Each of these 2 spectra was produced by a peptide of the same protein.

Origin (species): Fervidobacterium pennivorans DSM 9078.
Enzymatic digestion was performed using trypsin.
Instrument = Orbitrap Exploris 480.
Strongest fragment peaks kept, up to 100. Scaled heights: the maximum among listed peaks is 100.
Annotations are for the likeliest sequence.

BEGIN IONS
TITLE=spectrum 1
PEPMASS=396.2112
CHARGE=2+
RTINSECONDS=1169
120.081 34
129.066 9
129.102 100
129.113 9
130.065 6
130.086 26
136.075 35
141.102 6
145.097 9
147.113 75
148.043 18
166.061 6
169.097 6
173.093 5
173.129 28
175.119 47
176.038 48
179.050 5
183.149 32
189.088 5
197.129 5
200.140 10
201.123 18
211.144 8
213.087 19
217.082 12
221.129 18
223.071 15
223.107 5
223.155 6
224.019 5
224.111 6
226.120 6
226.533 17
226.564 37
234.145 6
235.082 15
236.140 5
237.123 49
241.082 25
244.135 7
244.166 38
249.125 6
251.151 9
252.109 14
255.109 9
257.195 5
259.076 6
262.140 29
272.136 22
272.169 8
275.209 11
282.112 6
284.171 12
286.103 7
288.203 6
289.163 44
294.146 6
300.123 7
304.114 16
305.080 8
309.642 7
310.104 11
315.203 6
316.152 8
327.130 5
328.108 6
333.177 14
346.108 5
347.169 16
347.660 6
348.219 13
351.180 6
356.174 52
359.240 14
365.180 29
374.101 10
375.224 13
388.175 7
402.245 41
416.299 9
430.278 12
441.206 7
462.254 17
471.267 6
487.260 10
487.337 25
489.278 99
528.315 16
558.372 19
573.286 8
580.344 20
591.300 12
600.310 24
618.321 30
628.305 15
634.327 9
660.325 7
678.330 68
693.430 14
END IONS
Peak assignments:
y_1-H2O 129.102
y_1 147.113
y_6 678.330
y_2 262.140
a_2 173.129
y_1-NH3 130.086
b_2 201.123
y_4 462.254
y_3 375.224
y_5 591.300
y_5-H2O 573.286
y_6-H2O 660.325
Ranking:
* ISESLDK | 99%

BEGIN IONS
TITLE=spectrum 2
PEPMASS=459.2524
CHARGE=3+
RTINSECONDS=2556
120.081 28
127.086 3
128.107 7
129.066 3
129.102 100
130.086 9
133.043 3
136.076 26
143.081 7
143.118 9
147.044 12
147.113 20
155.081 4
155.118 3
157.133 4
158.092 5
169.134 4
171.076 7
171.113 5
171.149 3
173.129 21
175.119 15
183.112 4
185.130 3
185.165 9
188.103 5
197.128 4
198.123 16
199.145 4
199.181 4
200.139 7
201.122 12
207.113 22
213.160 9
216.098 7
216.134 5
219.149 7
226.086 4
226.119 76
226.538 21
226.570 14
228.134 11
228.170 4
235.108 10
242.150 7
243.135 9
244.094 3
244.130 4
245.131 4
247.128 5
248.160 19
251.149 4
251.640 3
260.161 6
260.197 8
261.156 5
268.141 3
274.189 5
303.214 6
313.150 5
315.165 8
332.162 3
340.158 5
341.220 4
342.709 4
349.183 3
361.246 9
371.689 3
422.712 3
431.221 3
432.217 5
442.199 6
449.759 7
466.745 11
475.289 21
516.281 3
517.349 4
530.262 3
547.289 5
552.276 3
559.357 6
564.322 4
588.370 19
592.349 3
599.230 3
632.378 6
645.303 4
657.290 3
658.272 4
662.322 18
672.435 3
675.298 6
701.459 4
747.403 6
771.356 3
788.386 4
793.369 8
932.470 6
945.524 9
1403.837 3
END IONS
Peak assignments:
y_1-H2O 129.102
b_4-H2O++ 207.113
y_4 475.289
y_1 147.113
y_2 248.160
y_5 588.370
y_1-NH3 130.086
y_8 945.524
y_3 361.246
b_2 216.098
b_6 675.298
a_2 188.103
y_6 701.459
b_6-NH3 658.272
b_7 788.386
b_7-NH3 771.356
b_6-H2O 657.290
b_4 431.221
Ranking:
* NTSKDELLNLTK | 99%

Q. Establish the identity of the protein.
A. S-layer protein (Ferpe_0956, H9UC23).

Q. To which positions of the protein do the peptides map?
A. NTSKDELLNLTK (768-779), ISESLDK (829-835).

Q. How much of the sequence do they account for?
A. The peptides cover 19 of the 970 residues, i.e. 2%.